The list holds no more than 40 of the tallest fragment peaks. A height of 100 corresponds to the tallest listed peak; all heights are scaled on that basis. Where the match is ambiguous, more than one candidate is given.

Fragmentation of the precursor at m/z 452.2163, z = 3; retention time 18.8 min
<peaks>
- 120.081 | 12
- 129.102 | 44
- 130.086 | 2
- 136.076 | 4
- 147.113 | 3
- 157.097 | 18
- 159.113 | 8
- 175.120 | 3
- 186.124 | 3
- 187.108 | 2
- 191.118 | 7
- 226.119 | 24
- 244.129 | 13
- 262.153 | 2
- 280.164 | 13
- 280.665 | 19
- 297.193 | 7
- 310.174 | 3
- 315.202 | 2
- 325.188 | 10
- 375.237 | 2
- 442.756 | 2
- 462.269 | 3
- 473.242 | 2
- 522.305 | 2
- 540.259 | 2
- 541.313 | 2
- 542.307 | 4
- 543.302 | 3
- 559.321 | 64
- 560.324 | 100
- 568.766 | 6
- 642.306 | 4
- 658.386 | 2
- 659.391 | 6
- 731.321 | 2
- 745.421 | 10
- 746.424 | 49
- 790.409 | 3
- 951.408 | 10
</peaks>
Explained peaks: 147.113 [y1]; 310.174 [y2]; 473.242 [y3]; 731.321 [y5]; 951.408 [y7]; 540.259 [y8++]; 568.766 [y9++]; 642.306 [y10++]; 129.102 [y1-H2O]; 130.086 [y1-NH3]; 191.118 [a2]; 120.081 [imm(F)]; 136.076 [imm(Y)]
Proposed peptide: AFGKGYEEYYK (90%)
PTMs: none
Calculated mass: 1353.6241 Da
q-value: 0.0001
Source protein: H(2)/formate:CoB-CoM heterodisulfide,ferredoxin reductase subunit A (hdrA, Q6LWL2)
Probably co-isolated: GVSVPSISR, 2+, precursor 451.26. Ions: 157.097 [b2]; 175.120 [y1]; 244.129 [b3]; 262.153 [y2]; 375.237 [y3]; 462.269 [y4]; 559.321 [y5]; 658.386 [y6]; 745.421 [y7]

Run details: The study covers Nitratidesulfovibrio vulgaris str. Hildenborough and Methanococcus maripaludis S2. The sample: treatment: monoculture; material: whole cells; medium: CCMA medium, anaerobic, 37 °C; time: stationary phase. The sample was digested using trypsin. The instrument in this experiment was Orbitrap Exploris 480; ions were fragmented by HCD.